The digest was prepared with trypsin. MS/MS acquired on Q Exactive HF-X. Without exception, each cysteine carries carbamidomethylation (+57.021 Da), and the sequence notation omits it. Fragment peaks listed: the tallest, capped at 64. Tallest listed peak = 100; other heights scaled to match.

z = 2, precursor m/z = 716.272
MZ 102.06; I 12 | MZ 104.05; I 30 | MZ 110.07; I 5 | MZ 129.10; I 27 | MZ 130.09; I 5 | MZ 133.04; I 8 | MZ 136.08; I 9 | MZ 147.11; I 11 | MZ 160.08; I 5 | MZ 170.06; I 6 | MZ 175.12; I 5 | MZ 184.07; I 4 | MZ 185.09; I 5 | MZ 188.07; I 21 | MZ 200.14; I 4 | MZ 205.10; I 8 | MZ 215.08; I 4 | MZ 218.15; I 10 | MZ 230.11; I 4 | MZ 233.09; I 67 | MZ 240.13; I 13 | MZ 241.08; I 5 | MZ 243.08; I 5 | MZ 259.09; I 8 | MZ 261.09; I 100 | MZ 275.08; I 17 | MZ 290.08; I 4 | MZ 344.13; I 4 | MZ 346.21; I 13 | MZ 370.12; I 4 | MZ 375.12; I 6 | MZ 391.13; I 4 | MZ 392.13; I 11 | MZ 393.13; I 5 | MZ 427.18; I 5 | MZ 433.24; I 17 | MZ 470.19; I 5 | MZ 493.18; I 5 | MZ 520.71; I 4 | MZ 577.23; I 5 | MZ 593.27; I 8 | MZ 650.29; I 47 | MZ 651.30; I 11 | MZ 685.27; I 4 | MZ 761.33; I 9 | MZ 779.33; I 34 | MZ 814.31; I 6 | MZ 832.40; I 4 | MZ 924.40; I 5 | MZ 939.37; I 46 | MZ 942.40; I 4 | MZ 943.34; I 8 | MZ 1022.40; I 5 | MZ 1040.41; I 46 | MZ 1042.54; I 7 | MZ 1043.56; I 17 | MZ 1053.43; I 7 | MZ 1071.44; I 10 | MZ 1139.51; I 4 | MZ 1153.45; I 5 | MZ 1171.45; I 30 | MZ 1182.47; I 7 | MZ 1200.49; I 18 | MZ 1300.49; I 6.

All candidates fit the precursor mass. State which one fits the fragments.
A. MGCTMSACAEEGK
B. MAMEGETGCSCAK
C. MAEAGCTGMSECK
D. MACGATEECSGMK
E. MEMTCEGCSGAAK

Choose E, MEMTCEGCSGAAK.

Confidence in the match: confident, 99%
Fragment assignments: imm. E = 102.06, imm. M = 104.05, y1-H2O = 129.10, y1-NH3 = 130.09, imm. C(cam) = 133.04, y1 = 147.11, y2-H2O = 200.14, y2 = 218.15, a2 = 233.09, b2-H2O = 243.08, b2 = 261.09, internal-CE = 290.08, y4 = 346.21, internal-MTC-H2O = 375.12, internal-TCE = 391.13, b3 = 392.13, internal-MTC = 393.13, y5 = 433.24, y9 2+ = 470.19, b4 = 493.18, y10 2+ = 520.71, y11-H2O 2+ = 577.23, y6 = 593.27, y7 = 650.29, y8-H2O = 761.33, y8 = 779.33, y9 = 939.37, y10-H2O = 1022.40, y10 = 1040.41, y11-H2O = 1153.45, y11 = 1171.45, y12 = 1300.49